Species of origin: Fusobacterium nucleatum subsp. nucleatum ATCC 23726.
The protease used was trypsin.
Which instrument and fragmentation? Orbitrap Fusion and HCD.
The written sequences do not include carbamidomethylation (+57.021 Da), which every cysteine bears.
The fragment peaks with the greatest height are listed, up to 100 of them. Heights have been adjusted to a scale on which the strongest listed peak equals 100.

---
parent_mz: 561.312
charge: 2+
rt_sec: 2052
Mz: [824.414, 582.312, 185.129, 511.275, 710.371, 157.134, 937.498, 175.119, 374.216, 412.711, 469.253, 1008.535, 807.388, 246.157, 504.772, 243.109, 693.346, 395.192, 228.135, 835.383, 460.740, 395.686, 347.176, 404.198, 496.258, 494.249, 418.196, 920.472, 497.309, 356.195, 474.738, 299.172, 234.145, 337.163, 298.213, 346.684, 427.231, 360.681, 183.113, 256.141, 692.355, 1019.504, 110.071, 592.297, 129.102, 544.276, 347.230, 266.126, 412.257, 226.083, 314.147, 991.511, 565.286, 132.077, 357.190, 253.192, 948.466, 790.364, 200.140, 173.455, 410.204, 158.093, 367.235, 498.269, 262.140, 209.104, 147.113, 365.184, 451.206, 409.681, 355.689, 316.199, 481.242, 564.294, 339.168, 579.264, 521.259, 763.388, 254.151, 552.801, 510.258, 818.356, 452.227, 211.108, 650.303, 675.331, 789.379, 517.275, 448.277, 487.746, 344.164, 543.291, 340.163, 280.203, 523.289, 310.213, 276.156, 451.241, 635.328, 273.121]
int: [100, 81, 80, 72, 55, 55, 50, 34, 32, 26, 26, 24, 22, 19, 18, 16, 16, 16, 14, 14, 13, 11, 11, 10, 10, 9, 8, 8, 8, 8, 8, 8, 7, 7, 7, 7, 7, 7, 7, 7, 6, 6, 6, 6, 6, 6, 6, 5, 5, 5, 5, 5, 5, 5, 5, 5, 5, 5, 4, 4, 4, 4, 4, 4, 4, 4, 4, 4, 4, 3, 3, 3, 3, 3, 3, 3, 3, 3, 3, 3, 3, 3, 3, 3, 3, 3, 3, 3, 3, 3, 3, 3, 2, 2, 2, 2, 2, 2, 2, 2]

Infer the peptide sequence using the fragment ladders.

Given a precursor m/z of 561.312 and a charge of 2+, the neutral mass equals 1120.609 Da.

The y ladder begins at 19.018 (water plus a proton) and is read from the C-terminus:
y1 175.119: +156.101 = R
y2 246.157: +71.038 = A
y3 374.216: +128.059 = Q
y4 511.275: +137.059 = H
y5 582.312: +71.037 = A
y6 710.371: +128.059 = Q
y7 824.414: +114.043 = N
y8 937.498: +113.084 = L/I
y9 1008.535: +71.037 = A
How far from the last y ion to MH+? 113.08 = L/I

Reading the b ions from the N-terminus, with a proton (1.007) as the start:
b2 185.129: +184.122 = a gap that could be A + L/I
b3 298.213: +113.084 = L/I
b4 412.257: +114.044 = N

Spectrum assigned to IALNQAHQAR (calc. 1120.610 Da). The masses do not tell L from I, so that choice is not read from the ladders.

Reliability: confident, 99%
Marked peaks: [(824.414, "y7"), (582.312, "y5"), (185.129, "b2"), (511.275, "y4"), (710.371, "y6"), (157.134, "a2"), (937.498, "y8"), (175.119, "y1"), (374.216, "y3"), (412.711, "y7 2+"), (469.253, "y8 2+"), (1008.535, "y9"), (807.388, "y7-NH3"), (246.157, "y2"), (504.772, "y9 2+"), (243.109, "int(NQ)"), (693.346, "y6-NH3"), (228.135, "int(LN)"), (460.740, "y8-NH3 2+"), (347.176, "y6-NH3 2+"), (404.198, "y7-NH3 2+"), (496.258, "y9-NH3 2+"), (494.249, "y4-NH3"), (920.472, "y8-NH3"), (356.195, "int(LNQ)"), (299.172, "int(ALN)"), (337.163, "int(QAH)"), (298.213, "b3"), (427.231, "int(ALNQ)"), (110.071, "H immonium"), (266.126, "int(HQ)"), (412.257, "b4"), (314.147, "int(NQA)"), (991.511, "y9-NH3"), (565.286, "y5-NH3"), (357.190, "y3-NH3"), (200.140, "int(LN-CO)"), (158.093, "y1-NH3"), (209.104, "int(AH)"), (451.206, "int(NQAH)"), (355.689, "y6 2+"), (552.801, "prec-NH3 2+"), (280.203, "b3-H2O"), (523.289, "b5-NH3")]